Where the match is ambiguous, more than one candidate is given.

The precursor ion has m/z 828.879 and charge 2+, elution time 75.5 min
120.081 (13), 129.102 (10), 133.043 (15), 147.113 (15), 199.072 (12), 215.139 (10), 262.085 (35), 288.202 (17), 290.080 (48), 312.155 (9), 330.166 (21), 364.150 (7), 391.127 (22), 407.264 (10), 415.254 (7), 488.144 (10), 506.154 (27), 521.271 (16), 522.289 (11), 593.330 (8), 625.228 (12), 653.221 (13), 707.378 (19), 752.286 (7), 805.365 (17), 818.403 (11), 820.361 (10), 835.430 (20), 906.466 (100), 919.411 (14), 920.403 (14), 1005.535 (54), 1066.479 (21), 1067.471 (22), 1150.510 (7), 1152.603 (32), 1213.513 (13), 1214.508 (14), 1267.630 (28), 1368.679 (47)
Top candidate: ITDIM[Oxidation]FNGTDEDLR via the M+1 peak, probability 0.70 or ITDIM[Oxidation]FDGTDEDLR, probability 0.20
More than one peptide fits the precursor and some of the fragments.
Observed mass: 1655.743 Da (M+1 peak)
Annotated peaks (first sequence): imm(F) = 120.081, b2 = 215.139, y2 = 288.202, b3-H2O = 312.155, b3 = 330.166, y7 = 805.365, y8 = 919.411, y9 = 1066.479, y10 = 1213.513, y10 13C = 1214.508
Looks chimeric with: C[Carbamidomethyl]ETDFVAQNADFIK (2+, m/z 829.38): y1 = 147.113, b2 = 290.080, b3 = 391.127, y3 = 407.264, b4 = 506.154, y4 = 522.289, y5 = 593.330, b5 = 653.221, b6 = 752.286, y7 = 835.430, y8 = 906.466, y9 = 1005.535, y10 = 1152.603, y11 = 1267.630, y12 = 1368.679

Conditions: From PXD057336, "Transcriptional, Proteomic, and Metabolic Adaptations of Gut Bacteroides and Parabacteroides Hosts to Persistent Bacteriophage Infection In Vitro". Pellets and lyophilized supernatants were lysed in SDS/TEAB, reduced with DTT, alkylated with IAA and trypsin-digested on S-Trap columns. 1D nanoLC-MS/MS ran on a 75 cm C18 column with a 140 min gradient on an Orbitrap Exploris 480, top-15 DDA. The digestion used trypsin. Fragmentation by HCD; spectra measured on Orbitrap Exploris 480.